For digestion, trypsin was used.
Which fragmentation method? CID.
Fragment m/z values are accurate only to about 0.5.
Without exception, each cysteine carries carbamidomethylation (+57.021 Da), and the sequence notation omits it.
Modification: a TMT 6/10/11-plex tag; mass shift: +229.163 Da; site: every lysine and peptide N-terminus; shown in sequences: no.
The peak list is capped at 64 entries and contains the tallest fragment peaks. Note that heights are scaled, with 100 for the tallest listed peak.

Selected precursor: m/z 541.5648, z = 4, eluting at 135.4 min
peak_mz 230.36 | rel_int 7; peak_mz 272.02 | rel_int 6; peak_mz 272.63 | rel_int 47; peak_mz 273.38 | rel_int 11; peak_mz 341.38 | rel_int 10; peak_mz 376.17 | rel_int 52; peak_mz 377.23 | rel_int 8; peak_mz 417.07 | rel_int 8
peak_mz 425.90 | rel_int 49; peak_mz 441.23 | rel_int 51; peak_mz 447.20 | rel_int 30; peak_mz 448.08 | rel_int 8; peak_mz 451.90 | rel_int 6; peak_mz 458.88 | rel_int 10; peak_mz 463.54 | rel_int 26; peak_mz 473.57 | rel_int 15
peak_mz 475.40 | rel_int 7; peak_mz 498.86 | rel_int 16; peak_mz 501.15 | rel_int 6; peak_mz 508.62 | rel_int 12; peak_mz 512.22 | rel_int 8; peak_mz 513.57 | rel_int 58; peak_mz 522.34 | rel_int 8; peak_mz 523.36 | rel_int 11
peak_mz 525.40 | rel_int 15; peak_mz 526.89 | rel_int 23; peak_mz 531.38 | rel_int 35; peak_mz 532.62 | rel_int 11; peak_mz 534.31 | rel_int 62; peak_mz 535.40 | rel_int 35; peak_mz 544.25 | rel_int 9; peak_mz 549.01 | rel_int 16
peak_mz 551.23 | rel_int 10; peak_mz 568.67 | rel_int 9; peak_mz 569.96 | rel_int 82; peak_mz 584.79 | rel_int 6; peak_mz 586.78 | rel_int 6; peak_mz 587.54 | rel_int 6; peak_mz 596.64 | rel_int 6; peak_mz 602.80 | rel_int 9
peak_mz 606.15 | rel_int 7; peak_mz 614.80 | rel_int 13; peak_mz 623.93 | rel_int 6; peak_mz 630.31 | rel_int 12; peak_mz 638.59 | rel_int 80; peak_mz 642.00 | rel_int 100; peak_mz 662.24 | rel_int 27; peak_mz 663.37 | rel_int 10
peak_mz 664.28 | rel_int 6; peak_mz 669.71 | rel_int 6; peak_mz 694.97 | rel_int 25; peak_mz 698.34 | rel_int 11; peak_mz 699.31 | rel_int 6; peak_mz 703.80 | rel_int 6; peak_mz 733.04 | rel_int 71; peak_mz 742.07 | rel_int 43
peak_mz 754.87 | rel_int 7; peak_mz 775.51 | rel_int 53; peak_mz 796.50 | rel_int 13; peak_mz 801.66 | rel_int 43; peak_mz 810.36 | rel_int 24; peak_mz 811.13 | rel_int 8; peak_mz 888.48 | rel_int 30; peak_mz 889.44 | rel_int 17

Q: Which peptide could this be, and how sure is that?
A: TMSLILHAADISHPAK
Certainty: 99%

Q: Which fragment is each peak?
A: 376.17 -> y1, 447.20 -> y2, 544.25 -> y3, 272.63 -> y3^2, 441.23 -> y6^2, 498.86 -> y7^2, 534.31 -> y8^2, 569.96 -> y9^2, 638.59 -> y10^2, 425.90 -> y10^3, 694.97 -> y11^2, 463.54 -> y11^3, 662.24 -> b4, 888.48 -> b6, 549.01 -> b8^2, 584.79 -> b9^2, 642.00 -> b10^2, 698.34 -> b11^2, 742.07 -> b12^2, 810.36 -> b13^2, 525.40 -> y8-18^2, 733.04 -> b12-18^2, 377.23 -> y1+i, 448.08 -> y2+i, 663.37 -> b4+i, 889.44 -> b6+i